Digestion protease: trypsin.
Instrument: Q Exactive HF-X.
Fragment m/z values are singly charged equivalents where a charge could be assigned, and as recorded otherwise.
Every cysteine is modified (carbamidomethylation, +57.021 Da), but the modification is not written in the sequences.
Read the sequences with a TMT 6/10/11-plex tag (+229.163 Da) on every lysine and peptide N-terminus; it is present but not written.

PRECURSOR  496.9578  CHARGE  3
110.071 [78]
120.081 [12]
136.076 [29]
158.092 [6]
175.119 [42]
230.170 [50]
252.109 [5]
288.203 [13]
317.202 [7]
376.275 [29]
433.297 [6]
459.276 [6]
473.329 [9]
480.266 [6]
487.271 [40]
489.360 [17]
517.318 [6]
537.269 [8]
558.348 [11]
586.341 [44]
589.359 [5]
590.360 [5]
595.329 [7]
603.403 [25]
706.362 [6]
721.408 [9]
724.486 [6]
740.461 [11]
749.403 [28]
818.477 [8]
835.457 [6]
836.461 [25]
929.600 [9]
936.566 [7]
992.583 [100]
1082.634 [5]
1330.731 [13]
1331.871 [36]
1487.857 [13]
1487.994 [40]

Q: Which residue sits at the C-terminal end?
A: Lysine, written K.

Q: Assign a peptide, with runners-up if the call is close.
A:
1. GAEVYHNLK, near certain

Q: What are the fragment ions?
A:
110.071,imm H
230.170,whole tag
586.341,b4
487.271,b3
376.275,y1
136.076,imm Y
749.403,b5
603.403,y3
489.360,y2
740.461,y4
558.348,a4
721.408,a5
459.276,a3

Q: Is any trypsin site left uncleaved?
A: None.

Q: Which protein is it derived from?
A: Alpha-enolase (ENO1, P06733), residues 185 to 193.